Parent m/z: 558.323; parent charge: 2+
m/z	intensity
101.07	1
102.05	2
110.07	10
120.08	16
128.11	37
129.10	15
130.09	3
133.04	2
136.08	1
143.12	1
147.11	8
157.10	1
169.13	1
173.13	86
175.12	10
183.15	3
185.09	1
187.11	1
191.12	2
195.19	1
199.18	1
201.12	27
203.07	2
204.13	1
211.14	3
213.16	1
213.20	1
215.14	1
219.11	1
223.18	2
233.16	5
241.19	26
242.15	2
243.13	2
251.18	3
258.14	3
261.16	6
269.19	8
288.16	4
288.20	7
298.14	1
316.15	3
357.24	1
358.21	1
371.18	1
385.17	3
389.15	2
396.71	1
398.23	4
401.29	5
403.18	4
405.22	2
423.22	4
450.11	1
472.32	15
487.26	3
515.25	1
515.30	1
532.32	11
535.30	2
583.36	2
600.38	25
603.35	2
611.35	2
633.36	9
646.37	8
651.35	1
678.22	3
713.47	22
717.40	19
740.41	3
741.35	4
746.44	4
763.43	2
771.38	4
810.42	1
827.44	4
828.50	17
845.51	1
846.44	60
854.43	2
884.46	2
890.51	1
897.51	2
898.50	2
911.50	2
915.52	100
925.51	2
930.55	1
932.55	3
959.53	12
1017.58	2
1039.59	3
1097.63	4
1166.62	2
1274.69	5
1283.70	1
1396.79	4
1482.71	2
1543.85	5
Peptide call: SLSDLQALLR
Est. probability: 99%
Alternatives: -
Molecular formula: C48H86N14O16
Matched intensity: 47%
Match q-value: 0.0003
Measured neutral mass: 1114.631 Da
Residues the ladder does not order: S1-L2
Ions assigned: immonium Q at 101.07, a2 at 173.13, y1 at 175.12, b2 at 201.12, internal SD at 203.07, internal LQ at 242.15, b3 at 288.16, y2 at 288.20, internal LSD-H2O at 298.14, internal LSD at 316.15, y6²⁺ at 357.24, b4-H2O at 385.17, y3 at 401.29, b4 at 403.18, y4 at 472.32, y5-NH3 at 583.36, y5 at 600.38, y6 at 713.47, y7 at 828.50, y8-H2O at 897.51, y8-NH3 at 898.50, y8 at 915.52

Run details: The sample is from Nicotiana benthamiana. The sample: material: leaf nuclear fractions and isolated Cajal bodies; extract: fluorescence-activated sorted nuclei and particles, crosslink reversed; method: label-free, Orbitrap Exploris 480, top20 HCD; pooled peak list. The protein sample was treated with trypsin for digestion. Where isotope peaks gave a fragment's charge, it was converted to its singly charged m/z.